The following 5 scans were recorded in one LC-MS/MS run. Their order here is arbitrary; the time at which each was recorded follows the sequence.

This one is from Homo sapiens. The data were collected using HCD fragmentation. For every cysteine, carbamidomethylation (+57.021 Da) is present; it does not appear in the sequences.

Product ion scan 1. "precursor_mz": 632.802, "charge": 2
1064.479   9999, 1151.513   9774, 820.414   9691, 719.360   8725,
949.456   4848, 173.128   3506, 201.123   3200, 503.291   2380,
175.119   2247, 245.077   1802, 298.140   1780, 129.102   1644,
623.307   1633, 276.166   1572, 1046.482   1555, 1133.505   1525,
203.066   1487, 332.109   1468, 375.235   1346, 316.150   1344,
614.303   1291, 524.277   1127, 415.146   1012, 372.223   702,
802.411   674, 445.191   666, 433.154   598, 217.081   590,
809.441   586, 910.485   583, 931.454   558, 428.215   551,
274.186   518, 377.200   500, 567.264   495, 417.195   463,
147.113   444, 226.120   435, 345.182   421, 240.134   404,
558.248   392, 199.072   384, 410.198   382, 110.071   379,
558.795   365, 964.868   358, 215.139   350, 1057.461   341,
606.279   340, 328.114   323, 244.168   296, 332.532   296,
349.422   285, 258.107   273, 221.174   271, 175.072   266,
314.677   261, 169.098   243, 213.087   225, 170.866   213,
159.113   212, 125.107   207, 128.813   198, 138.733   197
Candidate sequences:
  ISDETSEQVTR - 0.99
Labelled peaks: a2 173.128 | int. SD-CO 175.072 | y1 175.119 | int. SE-H2O 199.072 | b2 201.123 | int. SD 203.066 | int. SE 217.081 | int. DE 245.077 | int. EQ 258.107 | y2 276.166 | b3-H2O 298.140 | b3 316.150 | int. SDE 332.109 | y3 375.235 | a4 417.195 | int. SDET 433.154 | b4 445.191 | y4 503.291 | y6 719.360 | y7-H2O 802.411 | y7 820.414 | y8-H2O 931.454 | y8 949.456 | y9-H2O 1046.482 | y9 1064.479 | y10-H2O 1133.505 | y10 1151.513
Elution time: 19.0 minutes

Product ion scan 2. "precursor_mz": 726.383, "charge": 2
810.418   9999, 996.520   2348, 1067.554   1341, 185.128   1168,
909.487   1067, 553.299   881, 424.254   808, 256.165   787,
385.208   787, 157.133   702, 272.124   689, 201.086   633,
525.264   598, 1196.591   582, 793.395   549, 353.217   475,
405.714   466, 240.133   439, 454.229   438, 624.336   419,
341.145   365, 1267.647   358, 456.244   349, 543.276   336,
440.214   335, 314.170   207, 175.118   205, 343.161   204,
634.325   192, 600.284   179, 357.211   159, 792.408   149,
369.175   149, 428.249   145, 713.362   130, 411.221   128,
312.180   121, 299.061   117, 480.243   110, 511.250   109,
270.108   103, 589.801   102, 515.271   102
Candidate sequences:
  ALAEASVPLSNSHR - 0.99
Labelled peaks: a2 157.133 | y1 175.118 | b2 185.128 | int. AE 201.086 | b3 256.165 | int. AEA 272.124 | y2 312.180 | int. LAE 314.170 | a4 357.211 | b4 385.208 | y7++ 405.714 | a5 428.249 | b5 456.244 | b6-H2O 525.264 | b6 543.276 | y11-H2O++ 589.801 | y5 600.284 | b7-H2O 624.336 | y12++ 634.325 | y6 713.362 | y7-H2O 792.408 | y7-NH3 793.395 | y7 810.418 | y8 909.487 | y9 996.520 | y10 1067.554 | y11 1196.591 | y12 1267.647
Elution time: 25.5 minutes

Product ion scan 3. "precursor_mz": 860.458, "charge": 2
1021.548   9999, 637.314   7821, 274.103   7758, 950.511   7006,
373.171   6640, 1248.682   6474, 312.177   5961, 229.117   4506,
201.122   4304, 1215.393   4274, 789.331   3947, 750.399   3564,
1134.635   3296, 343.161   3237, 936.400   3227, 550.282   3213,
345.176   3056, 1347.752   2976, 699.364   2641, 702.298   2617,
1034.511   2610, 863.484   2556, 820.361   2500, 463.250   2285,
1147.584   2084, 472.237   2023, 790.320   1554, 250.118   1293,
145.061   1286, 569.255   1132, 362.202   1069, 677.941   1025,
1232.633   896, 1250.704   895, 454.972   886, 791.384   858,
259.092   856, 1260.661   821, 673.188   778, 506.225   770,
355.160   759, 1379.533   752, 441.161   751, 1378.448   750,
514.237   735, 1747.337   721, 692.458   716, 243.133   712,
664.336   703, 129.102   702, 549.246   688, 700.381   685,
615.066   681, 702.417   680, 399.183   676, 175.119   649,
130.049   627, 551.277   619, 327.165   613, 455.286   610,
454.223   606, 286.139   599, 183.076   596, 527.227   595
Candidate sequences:
  SGEVVNLASLISSTNTK - 0.99
Labelled peaks: y1-H2O 129.102 | b2 145.061 | int. SL 201.122 | int. EV 229.117 | b3 274.103 | int. GEV 286.139 | y3-NH3 345.176 | b4-H2O 355.160 | y3 362.202 | b4 373.171 | y4 463.250 | b5 472.237 | y5 550.282 | b6-NH3 569.255 | y6 637.314 | b7 699.364 | y7 750.399 | y8 863.484 | y9 950.511 | y10 1021.548 | y11 1134.635 | y12 1248.682 | y13 1347.752
Elution time: 48.1 minutes

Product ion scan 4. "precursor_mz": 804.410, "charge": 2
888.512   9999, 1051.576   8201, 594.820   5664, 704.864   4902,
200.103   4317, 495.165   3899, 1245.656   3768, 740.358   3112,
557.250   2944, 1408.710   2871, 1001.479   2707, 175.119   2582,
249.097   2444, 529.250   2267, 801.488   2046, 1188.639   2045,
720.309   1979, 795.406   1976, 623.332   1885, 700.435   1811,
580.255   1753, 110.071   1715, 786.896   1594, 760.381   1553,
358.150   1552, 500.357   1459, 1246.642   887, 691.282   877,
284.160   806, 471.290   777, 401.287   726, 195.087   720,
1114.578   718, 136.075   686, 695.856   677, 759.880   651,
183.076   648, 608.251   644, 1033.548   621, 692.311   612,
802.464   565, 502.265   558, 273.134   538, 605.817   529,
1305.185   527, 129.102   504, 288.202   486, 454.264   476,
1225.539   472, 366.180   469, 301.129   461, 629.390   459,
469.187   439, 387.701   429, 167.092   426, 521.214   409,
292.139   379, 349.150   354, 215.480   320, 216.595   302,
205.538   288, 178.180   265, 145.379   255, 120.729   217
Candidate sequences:
  AQYGHYSTAEVLLR - 0.99
Labelled peaks: immonium H 110.071 | immonium Y 136.075 | int. GH-CO 167.092 | y1 175.119 | b2-NH3 183.076 | int. GH 195.087 | b2 200.103 | int. HY-CO 273.134 | y2 288.202 | int. HY 301.129 | int. QYG 349.150 | int. YGH 358.150 | y3 401.287 | y4 500.357 | int. YGHY 521.214 | a5 529.250 | b5 557.250 | y10++ 594.820 | y11++ 623.332 | a6 692.311 | y12-H2O++ 695.856 | y6 700.435 | y12++ 704.864 | b6 720.309 | y13-NH3++ 760.381 | prec-H2O++ 795.406 | y7 801.488 | y8 888.512 | y9 1051.576 | y10 1188.639 | y11 1245.656 | y12 1408.710
Elution time: 33.4 minutes

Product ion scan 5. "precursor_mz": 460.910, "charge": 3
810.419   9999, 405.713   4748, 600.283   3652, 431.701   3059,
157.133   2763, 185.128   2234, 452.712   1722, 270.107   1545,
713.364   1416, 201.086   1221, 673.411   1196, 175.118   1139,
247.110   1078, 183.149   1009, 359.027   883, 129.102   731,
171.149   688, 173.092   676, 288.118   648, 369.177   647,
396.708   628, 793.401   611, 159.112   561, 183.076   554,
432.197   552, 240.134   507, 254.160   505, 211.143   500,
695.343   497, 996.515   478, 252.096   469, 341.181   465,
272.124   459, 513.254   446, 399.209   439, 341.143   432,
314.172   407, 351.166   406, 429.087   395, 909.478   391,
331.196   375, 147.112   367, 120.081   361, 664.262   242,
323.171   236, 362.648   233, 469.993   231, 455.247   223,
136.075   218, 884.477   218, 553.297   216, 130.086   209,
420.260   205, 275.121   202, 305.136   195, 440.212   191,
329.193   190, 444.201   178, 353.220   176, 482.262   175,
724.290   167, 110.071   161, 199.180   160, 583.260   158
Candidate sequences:
  LAEASVPLSNSHR - 0.99
Labelled peaks: immonium H 110.071 | a2 157.133 | int. AE-CO 173.092 | y1 175.118 | int. AE-H2O 183.076 | int. PL-CO 183.149 | b2 185.128 | int. AE 201.086 | int. PL 211.143 | int. EAS-H2O 270.107 | int. AEA 272.124 | int. EAS 288.118 | b3 314.172 | y7-H2O++ 396.708 | y3 399.209 | y7++ 405.713 | y8++ 455.247 | y4 513.254 | b6-H2O 553.297 | y5-NH3 583.260 | y5 600.283 | y6 713.364 | y7 810.419 | y9 996.515
Elution time: 23.4 minutes